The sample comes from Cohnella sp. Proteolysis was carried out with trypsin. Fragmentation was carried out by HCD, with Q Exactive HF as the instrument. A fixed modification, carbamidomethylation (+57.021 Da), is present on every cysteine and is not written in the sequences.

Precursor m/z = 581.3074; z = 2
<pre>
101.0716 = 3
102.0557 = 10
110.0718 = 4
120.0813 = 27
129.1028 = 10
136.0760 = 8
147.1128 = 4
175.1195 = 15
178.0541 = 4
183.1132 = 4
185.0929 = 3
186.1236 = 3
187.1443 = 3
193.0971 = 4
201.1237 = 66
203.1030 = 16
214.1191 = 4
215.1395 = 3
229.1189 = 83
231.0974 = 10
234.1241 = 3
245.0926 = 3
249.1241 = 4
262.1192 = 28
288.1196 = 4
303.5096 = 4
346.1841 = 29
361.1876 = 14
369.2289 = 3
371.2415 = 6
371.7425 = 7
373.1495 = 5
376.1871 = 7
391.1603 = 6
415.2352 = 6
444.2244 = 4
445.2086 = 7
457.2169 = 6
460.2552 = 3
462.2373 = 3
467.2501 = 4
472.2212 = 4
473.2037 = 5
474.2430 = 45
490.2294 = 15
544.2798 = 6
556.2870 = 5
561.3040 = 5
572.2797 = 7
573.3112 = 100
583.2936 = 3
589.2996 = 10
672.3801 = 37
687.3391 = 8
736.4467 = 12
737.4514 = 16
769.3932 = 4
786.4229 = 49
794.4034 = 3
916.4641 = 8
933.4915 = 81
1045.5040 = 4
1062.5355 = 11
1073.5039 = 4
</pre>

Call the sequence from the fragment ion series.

Converting the precursor at m/z 581.3074 (2+) to neutral mass gives 1160.600 Da.

We read the y series from the C-terminus, starting from water plus a proton (19.018):
y1 175.1195: +156.1017 = R
y3 346.1841: +171.0646 = tentatively G + N, order unknown
y4 474.2430: +128.0589 = Q
y5 573.3112: +99.0682 = V
y6 672.3801: +99.0689 = V
y7 786.4229: +114.0428 = N
y8 933.4915: +147.0686 = F
y9 1062.5355: +129.0440 = E
Mass difference, last y ion to MH+: 99.07 = V

For the b series, read from the N-terminus and start from a proton (1.007):
b2 229.1189: +228.1116 = tentatively D + L/I, or E + V, or M + P, order unknown
b3 376.1871: +147.0682 = F
b4 490.2294: +114.0423 = N
b5 589.2996: +99.0702 = V

Reading, N- to C-terminus: VEFNVVQ(171.0646 Da)R (unresolved stretches are given as masses).

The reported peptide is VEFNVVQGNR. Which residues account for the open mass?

171.0646 = GN (calculated 171.064)
Total: 1160.594 Da calculated, 1160.600 Da from the precursor.

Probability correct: 0.99
Assigned peaks: Imm-Q = 101.0716; Imm-E = 102.0557; Imm-F = 120.0813; y1 = 175.1195; int. NV-28 = 186.1236; a2 = 201.1237; int. NV = 214.1191; b2 = 229.1189; int. FN-28 = 234.1241; int. FN = 262.1192; y3 = 346.1841; int. FNV = 361.1876; int. EFN-18 = 373.1495; b3 = 376.1871; int. EFN = 391.1603; y4-17 = 457.2169; int. FNVV = 460.2552; a4 = 462.2373; y8^2 = 467.2501; b4-18 = 472.2212; b4-17 = 473.2037; y4 = 474.2430; b4 = 490.2294; y5-17 = 556.2870; a5 = 561.3040; y5 = 573.3112; b5 = 589.2996; y6 = 672.3801; y7-17 = 769.3932; y7 = 786.4229; y8-17 = 916.4641; y8 = 933.4915; y9-17 = 1045.5040; y9 = 1062.5355